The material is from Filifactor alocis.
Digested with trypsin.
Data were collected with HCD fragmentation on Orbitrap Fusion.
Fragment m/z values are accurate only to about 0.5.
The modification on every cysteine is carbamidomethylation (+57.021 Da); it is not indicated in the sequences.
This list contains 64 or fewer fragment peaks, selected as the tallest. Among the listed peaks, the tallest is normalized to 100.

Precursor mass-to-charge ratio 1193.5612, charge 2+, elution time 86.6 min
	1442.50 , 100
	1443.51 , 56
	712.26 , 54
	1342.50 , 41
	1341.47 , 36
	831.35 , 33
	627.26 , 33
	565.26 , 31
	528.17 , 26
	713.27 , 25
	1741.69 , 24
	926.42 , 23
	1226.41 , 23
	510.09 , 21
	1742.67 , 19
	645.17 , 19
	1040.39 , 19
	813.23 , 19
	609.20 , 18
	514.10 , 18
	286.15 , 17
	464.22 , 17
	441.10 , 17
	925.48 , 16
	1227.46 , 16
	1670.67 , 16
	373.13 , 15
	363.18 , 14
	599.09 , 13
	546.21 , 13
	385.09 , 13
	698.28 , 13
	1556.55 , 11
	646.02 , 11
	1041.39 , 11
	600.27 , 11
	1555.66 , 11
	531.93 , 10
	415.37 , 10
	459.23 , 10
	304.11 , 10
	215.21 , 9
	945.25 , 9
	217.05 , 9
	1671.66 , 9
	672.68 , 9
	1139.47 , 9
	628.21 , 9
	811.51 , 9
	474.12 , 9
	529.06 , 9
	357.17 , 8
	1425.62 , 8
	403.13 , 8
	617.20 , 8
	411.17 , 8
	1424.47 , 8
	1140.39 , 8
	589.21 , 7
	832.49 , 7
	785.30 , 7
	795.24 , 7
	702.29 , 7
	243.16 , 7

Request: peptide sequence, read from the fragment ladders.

The 2+ precursor ion, m/z 1193.5612, has neutral mass 2385.108 Da.

The y series goes from the C-terminus, and its starting value is water plus a proton (19.018):
y? 363.18: +344.16 = a gap (residues unknown)
y? 464.22: +101.04 = T
y? 565.26: +101.04 = T
y? 712.26: +147.00 = F
y? 811.51: +99.25 = V
y? 925.48: +113.97 = N
y? 1040.39: +114.91 = D
y? 1139.47: +99.08 = V
y? 1226.41: +86.94 = S
y? 1341.47: +115.06 = D
y? 1442.50: +101.03 = T
y? 1555.66: +113.16 = L/I
y? 1670.67: +115.01 = D
y? 1741.69: +71.02 = A
From the last y ion up to MH+: 644.43 = a gap (residues unknown)

Here is the b series, read from the N-terminus and starting from a proton (1.007):
b2 243.16: +242.15 = tentatively E + L/I, or K/Q + N, order unknown
b4 459.23: +216.07 = tentatively D + T, or E + S, order unknown
b5 546.21: +86.98 = S
b6 645.17: +98.96 = V
b? 831.35: +186.18 = tentatively W, or A + D, or E + G, or S + V, order unknown

What the steps support is <gap 242.15><gap 216.07>SVADLTDSVDNVFTT<gap 344.16>; they leave the rest open. Any L could be I.

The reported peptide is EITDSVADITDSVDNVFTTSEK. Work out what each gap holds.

EI weighs 242.127, for the gap of 242.15.
TD weighs 216.075, for the gap of 216.07.
SEK weighs 344.170, for the gap of 344.16.
Total: 2385.107 Da calculated, 2385.108 Da from the precursor.

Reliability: very strong, 99%
Peak annotations:
a2	215.21
b2	243.16
y3	363.18
b4-H2O	441.10
b4	459.23
y4	464.22
b5-H2O	528.17
b5-H2O M+1	529.06
b5	546.21
y5	565.26
a6	617.20
b6-H2O	627.26
b6-H2O M+1	628.21
b6	645.17
b7-H2O	698.28
y6	712.26
y6 M+1	713.27
y7	811.51
b8-H2O	813.23
b8	831.35
b8 M+1	832.49
y8	925.48
b9-H2O	926.42
y9	1040.39
y9 M+1	1041.39
y10	1139.47
y10 M+1	1140.39
y11	1226.41
y11 M+1	1227.46
y12	1341.47
y13-H2O	1424.47
y13-NH3	1425.62
y13	1442.50
y13 M+1	1443.51
y14	1555.66
y14 M+1	1556.55
y15	1670.67
y15 M+1	1671.66
y16	1741.69
y16 M+1	1742.67